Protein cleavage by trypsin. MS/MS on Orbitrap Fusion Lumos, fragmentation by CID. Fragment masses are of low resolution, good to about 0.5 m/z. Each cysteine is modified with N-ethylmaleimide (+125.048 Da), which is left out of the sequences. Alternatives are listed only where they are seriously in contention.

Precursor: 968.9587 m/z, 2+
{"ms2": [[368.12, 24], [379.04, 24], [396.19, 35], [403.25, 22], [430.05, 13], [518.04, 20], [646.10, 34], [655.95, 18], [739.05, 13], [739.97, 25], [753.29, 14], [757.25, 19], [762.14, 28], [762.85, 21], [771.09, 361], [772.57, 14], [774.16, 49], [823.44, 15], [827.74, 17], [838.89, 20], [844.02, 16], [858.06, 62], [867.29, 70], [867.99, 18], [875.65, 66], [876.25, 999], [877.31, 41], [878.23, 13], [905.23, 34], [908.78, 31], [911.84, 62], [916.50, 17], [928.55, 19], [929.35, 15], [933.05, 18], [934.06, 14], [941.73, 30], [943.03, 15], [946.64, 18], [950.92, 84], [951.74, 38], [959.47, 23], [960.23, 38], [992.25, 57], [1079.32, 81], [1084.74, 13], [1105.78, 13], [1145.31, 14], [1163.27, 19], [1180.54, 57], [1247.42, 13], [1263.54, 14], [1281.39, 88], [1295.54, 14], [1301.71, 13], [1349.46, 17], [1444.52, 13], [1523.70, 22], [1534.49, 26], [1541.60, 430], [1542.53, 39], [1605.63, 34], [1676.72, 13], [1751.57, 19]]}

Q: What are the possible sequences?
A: NAPLPYTTSSMQQDAANK
Estimated confidence: 0.99

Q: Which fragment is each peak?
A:
368.12: a4
379.04: b4-NH3
396.19: b4
403.25: y4
646.10: y6
762.14: y14-H2O^2
771.09: y14^2
774.16: y7
867.29: y16-H2O^2
876.25: y16^2
905.23: y8
911.84: y17^2
992.25: y9
1079.32: y10
1281.39: y12
1534.49: b14
1541.60: y14
1542.53: y14+i
1605.63: b15

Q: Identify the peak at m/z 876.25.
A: m/z 876.25 is labelled y16^2, which refers to the last 16 residues (PLPYTTSSMQQDAANK), charge 2+.

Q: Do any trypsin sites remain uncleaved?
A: None present.